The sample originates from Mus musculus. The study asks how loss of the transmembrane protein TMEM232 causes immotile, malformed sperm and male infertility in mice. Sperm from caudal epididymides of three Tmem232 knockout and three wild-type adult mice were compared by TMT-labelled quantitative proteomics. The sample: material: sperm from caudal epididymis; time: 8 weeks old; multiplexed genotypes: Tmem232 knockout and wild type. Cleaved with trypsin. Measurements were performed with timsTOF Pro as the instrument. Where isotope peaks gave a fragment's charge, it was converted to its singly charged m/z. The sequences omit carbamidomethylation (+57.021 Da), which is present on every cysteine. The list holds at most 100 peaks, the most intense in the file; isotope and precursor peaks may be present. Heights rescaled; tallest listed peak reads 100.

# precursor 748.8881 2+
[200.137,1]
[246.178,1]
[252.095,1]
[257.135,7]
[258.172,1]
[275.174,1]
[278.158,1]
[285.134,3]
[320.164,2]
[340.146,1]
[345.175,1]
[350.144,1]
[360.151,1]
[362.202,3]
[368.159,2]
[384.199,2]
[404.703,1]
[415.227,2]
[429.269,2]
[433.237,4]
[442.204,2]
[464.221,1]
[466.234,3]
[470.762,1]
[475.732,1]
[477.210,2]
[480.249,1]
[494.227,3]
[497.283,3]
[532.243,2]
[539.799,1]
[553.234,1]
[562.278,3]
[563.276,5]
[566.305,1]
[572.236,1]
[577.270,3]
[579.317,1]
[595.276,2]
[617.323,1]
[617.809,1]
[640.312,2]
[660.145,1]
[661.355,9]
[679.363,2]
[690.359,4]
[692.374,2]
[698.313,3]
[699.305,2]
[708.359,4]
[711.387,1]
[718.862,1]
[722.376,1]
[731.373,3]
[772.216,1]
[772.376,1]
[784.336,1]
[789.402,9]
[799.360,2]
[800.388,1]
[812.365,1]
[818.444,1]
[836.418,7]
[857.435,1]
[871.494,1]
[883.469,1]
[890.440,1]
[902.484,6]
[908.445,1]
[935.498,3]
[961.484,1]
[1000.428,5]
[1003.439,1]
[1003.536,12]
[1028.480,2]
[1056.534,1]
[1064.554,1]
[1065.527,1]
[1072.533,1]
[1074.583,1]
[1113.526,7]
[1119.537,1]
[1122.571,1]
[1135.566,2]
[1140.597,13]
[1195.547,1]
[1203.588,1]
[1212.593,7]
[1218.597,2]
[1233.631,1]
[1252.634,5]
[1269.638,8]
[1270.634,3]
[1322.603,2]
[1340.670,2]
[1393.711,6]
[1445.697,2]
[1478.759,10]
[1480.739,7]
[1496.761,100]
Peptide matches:
1. NIEHTLQVEASQK (0.99)
Modified residues: none | Formula: C63H105N19O23 | Calculated monoisotopic mass: 1495.7631 Da | Explained intensity: 60% | Protein: Serine hydrolase-like protein (Serhl, Q9EPB5) | Position in protein: 147-159 | Observed mass: 1495.762 Da
What each peak is:
200.137,a2+
275.174,y2+
340.146,b3-NH3+
345.175,y3-NH3+
362.202,y3+
415.227,y4-H2O+
433.237,y4+
466.234,a4+
477.210,b4-NH3+
480.249,int(HTLQ)
494.227,b4+
562.278,y5+
577.270,b5-H2O+
595.276,b5+
661.355,y6+
690.359,b6-H2O+
708.359,b6+
772.376,y7-NH3+
789.402,y7+
836.418,b7+
902.484,y8+
935.498,b8+
1003.536,y9+
1064.554,b9+
1122.571,y10-H2O+
1135.566,b10+
1140.597,y10+
1252.634,y11-NH3+
1269.638,y11+
1270.634,y11+ isotope
1496.761,p+